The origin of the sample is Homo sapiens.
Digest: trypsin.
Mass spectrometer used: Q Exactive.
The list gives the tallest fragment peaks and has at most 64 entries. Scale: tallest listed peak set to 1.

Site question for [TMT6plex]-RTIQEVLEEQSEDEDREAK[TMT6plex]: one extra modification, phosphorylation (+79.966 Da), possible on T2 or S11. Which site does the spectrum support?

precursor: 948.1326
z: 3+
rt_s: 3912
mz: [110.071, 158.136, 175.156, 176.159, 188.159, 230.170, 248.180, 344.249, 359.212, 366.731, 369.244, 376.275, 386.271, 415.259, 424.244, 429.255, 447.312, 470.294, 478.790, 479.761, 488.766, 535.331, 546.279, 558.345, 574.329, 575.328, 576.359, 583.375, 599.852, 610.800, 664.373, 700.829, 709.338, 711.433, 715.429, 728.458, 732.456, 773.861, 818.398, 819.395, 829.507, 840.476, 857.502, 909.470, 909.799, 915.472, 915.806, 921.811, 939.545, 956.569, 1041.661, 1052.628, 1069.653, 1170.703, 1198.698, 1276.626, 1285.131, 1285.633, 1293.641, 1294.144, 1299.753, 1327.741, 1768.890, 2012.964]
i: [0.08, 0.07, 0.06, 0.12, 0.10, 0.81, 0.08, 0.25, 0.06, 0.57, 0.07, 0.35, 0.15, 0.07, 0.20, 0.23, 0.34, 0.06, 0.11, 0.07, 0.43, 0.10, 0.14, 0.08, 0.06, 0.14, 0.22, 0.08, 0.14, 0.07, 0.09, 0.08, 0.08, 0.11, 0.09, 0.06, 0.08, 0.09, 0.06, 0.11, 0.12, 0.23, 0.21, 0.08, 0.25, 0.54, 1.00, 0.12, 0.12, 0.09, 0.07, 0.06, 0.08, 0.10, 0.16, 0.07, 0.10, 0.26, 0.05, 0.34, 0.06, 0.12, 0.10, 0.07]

b_5^2+ at 429.255, b_5 at 857.502 and b_8 at 1198.698 can be explained by S11 but not by T2. [TMT6plex]-RTIQEVLEEQS[Phospho]EDEDREAK[TMT6plex], with S11 as the site.

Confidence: secure, 99%
Ion assignments: 230.170 [tag ion] | 366.731 [y_4^2+] | 376.275 [y_1] | 386.271 [b_1] | 424.244 [y_5^2+] | 429.255 [b_5^2+] | 447.312 [y_2] | 470.294 [b_2-17] | 478.790 [b_6^2+] | 479.761 [y_6-18^2+] | 488.766 [y_6^2+] | 535.331 [b_7^2+] | 546.279 [y_7^2+] | 558.345 [y_3-18] | 576.359 [y_3] | 583.375 [b_3-17] | 599.852 [b_8^2+] | 610.800 [y_8^2+] | 664.373 [b_9^2+] | 709.338 [y_10-98^2+] | 711.433 [b_4-17] | 715.429 [y_4-17] | 728.458 [b_4] | 732.456 [y_4] | 773.861 [y_11-98^2+] | 829.507 [a_5] | 840.476 [b_5-17] | 857.502 [b_5] | 915.472 [precursor-98^3+] | 915.806 [precursor-98^3+ iso1] | 939.545 [b_6-17] | 956.569 [b_6] | 1041.661 [a_7] | 1052.628 [b_7-17] | 1069.653 [b_7] | 1170.703 [a_8] | 1198.698 [b_8] | 1327.741 [b_9] | 1768.890 [b_13-98] | 2012.964 [b_15-98]